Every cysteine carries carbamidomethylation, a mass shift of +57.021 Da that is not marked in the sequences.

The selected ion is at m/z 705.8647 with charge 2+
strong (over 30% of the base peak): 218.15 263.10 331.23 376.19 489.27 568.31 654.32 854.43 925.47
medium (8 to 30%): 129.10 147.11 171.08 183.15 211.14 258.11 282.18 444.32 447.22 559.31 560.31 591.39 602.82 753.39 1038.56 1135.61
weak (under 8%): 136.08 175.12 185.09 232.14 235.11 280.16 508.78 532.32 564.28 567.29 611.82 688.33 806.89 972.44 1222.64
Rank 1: TSSPLATVSTAYGR
Estimated probability: 99%
Formula: C60H99N17O22 | Cleavages seen: 10 of 13 | Measured neutral mass: 1409.715 Da | Order not shown by the fragments: T1-S2, T10-Y12
Assignments: 136.08 immonium Y, 171.08 b(2)-18, 175.12 y(1), 183.15 int(PL-28), 185.09 int(SP), 211.14 int(PL), 232.14 y(2), 235.11 int(AY), 258.11 b(3)-18, 282.18 int(PLA), 559.31 y(11)-18^2, 567.29 y(5), 568.31 y(11)^2, 602.82 y(12)-18^2, 611.82 y(12)^2, 654.32 y(6), 753.39 y(7), 854.43 y(8), 925.47 y(9), 1038.56 y(10), 1135.61 y(11), 1222.64 y(12)

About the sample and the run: The peptides come from proteins digested with trypsin. Mass spectrometer: Orbitrap Exploris 480. Fragmentation method: HCD.